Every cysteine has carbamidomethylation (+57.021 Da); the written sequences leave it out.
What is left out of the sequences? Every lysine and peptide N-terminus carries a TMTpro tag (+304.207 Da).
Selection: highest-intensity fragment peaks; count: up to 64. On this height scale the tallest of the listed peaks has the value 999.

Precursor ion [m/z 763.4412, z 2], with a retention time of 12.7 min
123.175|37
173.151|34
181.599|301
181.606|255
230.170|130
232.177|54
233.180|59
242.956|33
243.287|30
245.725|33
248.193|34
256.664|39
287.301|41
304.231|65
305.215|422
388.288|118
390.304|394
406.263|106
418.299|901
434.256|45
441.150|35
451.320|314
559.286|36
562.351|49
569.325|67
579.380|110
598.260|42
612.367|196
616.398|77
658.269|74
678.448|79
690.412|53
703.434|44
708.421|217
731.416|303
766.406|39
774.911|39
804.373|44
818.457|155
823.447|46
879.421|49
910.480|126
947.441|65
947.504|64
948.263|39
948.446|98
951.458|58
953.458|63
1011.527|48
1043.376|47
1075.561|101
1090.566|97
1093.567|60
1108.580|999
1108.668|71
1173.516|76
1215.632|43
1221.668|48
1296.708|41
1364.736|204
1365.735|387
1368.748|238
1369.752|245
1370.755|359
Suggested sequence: LPTSDEQK (99%)
Mods: only the fixed ones
Error: +2.2 ppm
Share of listed intensity explained: 49%
Protein: Nuclear migration protein nudC (Nudc, O35685)
Protein positions: 302-309
Specificity: one end was not made by the enzyme
Interpreted peaks: 451.320 -> y1, 579.380 -> y2, 708.421 -> y3, 823.447 -> y4, 910.480 -> y5, 1011.527 -> y6, 1108.580 -> y7, 418.299 -> b1, 616.398 -> b3, 703.434 -> b4, 818.457 -> b5, 947.504 -> b6, 1075.561 -> b7, 562.351 -> y2-NH3, 690.412 -> y3-H2O, 1090.566 -> y7-H2O, 390.304 -> a1, 658.269 -> int(PTSDEQ), 305.215 -> whole tag

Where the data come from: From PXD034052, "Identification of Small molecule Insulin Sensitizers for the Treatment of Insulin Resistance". Taxonomy: Mus musculus. The study develops a luminescence-based high-throughput assay for GLUT4 translocation and identifies a small-molecule insulin sensitizer that acts through Unc119 proteins, independently of PPAR. Proteomics samples were TMTpro 16-plex labelled, pooled and fractionated, so each run holds a mix of conditions. The sample was digested using trypsin. The peptide ions were fragmented by HCD; the mass spectrometer was Orbitrap Eclipse.